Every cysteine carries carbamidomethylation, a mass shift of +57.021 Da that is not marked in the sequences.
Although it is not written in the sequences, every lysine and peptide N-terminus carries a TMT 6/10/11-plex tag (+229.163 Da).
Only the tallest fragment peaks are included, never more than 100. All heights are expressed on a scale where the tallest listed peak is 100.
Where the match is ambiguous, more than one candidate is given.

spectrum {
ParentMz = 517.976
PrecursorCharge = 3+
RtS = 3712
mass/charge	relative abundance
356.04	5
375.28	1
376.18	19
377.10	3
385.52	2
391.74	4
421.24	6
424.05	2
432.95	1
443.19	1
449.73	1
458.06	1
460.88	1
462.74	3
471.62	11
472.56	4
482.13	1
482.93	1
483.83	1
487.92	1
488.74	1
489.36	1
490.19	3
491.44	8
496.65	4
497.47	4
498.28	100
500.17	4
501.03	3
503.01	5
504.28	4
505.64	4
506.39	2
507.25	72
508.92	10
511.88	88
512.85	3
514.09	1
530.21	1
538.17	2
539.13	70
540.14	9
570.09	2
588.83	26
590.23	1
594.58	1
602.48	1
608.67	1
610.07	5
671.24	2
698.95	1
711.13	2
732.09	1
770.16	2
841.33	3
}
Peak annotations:
376.18	y1+
377.10	y1+ M+1
391.74	y5++
421.24	b6++
471.62	b7++
498.28	y7++ or b8-H2O++
507.25	b8++
511.88	precursor-H2O+++
539.13	y2+
588.83	b9++
841.33	b6+
What it could be:
1) VNDLVATAYK	very strong
Elemental formula: C65[13C]8H120N14[15N]2O20
Monoisotopic mass: 1550.9074 Da
Explained intensity: 77%
Bonds covered: 5 of 9
Protein: Conserved oligomeric Golgi complex subunit 3 (Cog3, Q8CI04)
Protein's organism: Mus musculus
Neutral mass: 1550.906 Da

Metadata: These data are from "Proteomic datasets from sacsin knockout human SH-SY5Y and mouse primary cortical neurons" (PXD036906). The analysed material came from Mus musculus. Digestion: trypsin. Fragmentation was done with CID. The fragment scans are low resolution (about ±0.5 m/z).